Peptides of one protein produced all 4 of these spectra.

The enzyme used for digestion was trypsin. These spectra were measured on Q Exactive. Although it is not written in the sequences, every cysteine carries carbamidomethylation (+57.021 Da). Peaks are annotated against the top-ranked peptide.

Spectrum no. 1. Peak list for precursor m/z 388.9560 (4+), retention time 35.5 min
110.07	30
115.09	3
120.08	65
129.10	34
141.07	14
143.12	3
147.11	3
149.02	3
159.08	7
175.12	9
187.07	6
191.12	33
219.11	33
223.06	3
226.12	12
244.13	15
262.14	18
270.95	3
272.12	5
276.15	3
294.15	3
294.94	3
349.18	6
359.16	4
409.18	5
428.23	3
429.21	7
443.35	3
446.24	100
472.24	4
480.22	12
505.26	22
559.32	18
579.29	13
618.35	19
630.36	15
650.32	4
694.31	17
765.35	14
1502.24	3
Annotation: H immonium = 110.07 | y1-H2O = 129.10 | y1 = 147.11 | a2 = 159.08 | b2 = 187.07 | y2-H2O = 244.13 | y2 = 262.14 | internal GVD = 272.12 | internal HGV = 294.15 | internal DKD = 359.16 | internal HGVD = 409.18 | internal IDKD = 472.24 | y4 = 505.26 | y5 = 618.35 | b7 = 650.32 | b8 = 765.35
Candidate: ADGLHGVDAVIDKDK
Reliability: confident

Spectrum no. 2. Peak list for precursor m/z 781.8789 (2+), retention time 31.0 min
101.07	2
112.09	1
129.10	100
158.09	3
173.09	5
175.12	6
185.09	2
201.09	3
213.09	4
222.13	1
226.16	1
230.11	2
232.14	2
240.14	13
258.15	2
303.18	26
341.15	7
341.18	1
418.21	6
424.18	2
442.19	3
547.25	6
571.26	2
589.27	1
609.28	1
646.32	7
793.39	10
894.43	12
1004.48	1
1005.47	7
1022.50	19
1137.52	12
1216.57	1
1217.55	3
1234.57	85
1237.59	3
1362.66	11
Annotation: Q immonium = 101.07 | R-NH3 immonium = 112.09 | y1-NH3 = 158.09 | a2 = 173.09 | y1 = 175.12 | internal PD-CO = 185.09 | b2 = 201.09 | internal PD = 213.09 | internal KP = 226.16 | internal QT = 230.11 | y2 = 232.14 | internal EK-H2O = 240.14 | internal EK = 258.15 | y3 = 303.18 | internal PDQ = 341.15 | internal KPD = 341.18 | y4 = 418.21 | internal PDQT = 442.19 | y5 = 547.25 | internal PDQTF = 589.27 | y11-NH3²⁺ = 609.28 | y6 = 646.32 | y7 = 793.39 | y8 = 894.43 | y9-H2O = 1004.48 | y9-NH3 = 1005.47 | y9 = 1022.50 | y10 = 1137.52 | y11-H2O = 1216.57 | y11-NH3 = 1217.55 | y11 = 1234.57 | y12 = 1362.66
Candidate: AEKPDQTFVEDAGR
Reliability: confident

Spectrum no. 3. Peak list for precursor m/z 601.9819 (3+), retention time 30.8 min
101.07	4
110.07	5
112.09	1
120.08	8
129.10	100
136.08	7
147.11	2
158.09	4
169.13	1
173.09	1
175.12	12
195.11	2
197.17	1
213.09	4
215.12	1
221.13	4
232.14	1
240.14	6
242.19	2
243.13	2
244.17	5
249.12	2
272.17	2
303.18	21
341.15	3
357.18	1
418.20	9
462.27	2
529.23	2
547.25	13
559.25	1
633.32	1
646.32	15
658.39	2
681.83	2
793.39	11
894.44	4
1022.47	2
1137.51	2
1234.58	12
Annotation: Q immonium = 101.07 | R-NH3 immonium = 112.09 | F immonium = 120.08 | y1-NH3 = 158.09 | y1 = 175.12 | internal PD = 213.09 | y2-NH3 = 215.12 | internal TF-CO = 221.13 | y2 = 232.14 | b2 = 242.19 | internal TF = 249.12 | y3 = 303.18 | internal PDQ = 341.15 | y4 = 418.20 | y5-H2O = 529.23 | y5 = 547.25 | y6 = 646.32 | y12²⁺ = 681.83 | y7 = 793.39 | y8 = 894.44 | y9 = 1022.47 | y10 = 1137.51 | y11 = 1234.58
Candidate: IKAEKPDQTFVEDAGR
Reliability: confident

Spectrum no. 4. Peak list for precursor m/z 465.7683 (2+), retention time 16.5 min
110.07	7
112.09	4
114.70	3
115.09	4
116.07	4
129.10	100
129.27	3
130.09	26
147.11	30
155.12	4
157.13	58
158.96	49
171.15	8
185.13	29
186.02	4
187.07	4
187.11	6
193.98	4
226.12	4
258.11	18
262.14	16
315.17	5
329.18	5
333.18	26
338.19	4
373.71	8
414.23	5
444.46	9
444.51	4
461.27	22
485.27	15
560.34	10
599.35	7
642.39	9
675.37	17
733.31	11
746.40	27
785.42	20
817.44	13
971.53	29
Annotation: y1-H2O = 129.10 | y1-NH3 = 130.09 | y1 = 147.11 | a2 = 157.13 | b2 = 185.13 | internal AD = 187.07 | internal AAD = 258.11 | y2 = 262.14 | y3-H2O = 315.17 | y6-H2O²⁺ = 329.18 | y3 = 333.18 | y6²⁺ = 338.19 | y7²⁺ = 373.71 | internal ADVK = 414.23 | y4 = 461.27 | y5 = 560.34 | y6 = 675.37 | y7 = 746.40 | y8 = 817.44
Candidate: LAADVKADK
Reliability: confident

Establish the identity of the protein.
Carbamate kinase (HMPREF9195_01152, A0AA87TGI9, Treponema medium).

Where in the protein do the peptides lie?
IKAEKPDQTFVEDAGR (142-157), AEKPDQTFVEDAGR (144-157), ADGLHGVDAVIDKDK (201-215), LAADVKADK (220-228).

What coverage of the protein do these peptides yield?
Coverage = 40/314 residues = 13%.